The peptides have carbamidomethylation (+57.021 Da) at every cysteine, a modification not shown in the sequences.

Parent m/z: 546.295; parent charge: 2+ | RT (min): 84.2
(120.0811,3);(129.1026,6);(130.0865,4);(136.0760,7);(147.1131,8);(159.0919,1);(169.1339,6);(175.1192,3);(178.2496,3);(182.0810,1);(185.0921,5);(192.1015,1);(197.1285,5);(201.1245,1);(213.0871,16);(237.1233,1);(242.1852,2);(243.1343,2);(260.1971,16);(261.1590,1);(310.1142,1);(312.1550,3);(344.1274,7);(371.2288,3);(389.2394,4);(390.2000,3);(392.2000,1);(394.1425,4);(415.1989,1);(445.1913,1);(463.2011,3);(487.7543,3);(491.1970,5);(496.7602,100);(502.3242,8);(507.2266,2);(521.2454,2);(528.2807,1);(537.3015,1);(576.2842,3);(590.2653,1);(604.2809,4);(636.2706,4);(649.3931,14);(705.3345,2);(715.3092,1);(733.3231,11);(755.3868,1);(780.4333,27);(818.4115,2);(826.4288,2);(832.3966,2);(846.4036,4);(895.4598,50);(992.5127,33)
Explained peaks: y8^2 496.7602 | y7 895.4598 | y8 992.5127 | y6 780.4333 | y2 260.1971 | int(PD) 213.0871 | y5 649.3931 | int(PDMFLE) 733.3231 | y1 147.1131 | y4 502.3242 | int(PDM) 344.1274 | a2 169.1339 | y1-H2O 129.1026 | int(PD-CO) 185.0921 | int(PDMF) 491.1970 | b2 197.1285 | y3 389.2394 | int(DMF) 394.1425 | int(PDMFL) 604.2809 | y1-NH3 130.0865 | y3-H2O 371.2288 | y8-H2O^2 487.7543 | F immonium 120.0811 | b3 312.1550 | int(FLE) 390.2000 | int(DMFL) 507.2266 | b7 832.3966 | int(LE) 243.1343 | int(MFLE) 521.2454 | y2-H2O 242.1852 | b5 590.2653 | int(FL) 261.1590 | int(MFL) 392.2000
Assignment: VPDMFLELK, very strong
Formula: C51H82N10O14S; Calculated mass: 1090.5733 Da; Matched intensity: 89%; Bond coverage: 8 of 8; Precursor neutral mass: 1090.575 Da

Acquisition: The origin of the sample is Moorella thermoacetica ATCC 39073. Sample details: strain: ATCC 39073. Digested with trypsin. Fragmentation by HCD; spectra measured on Orbitrap Fusion Lumos.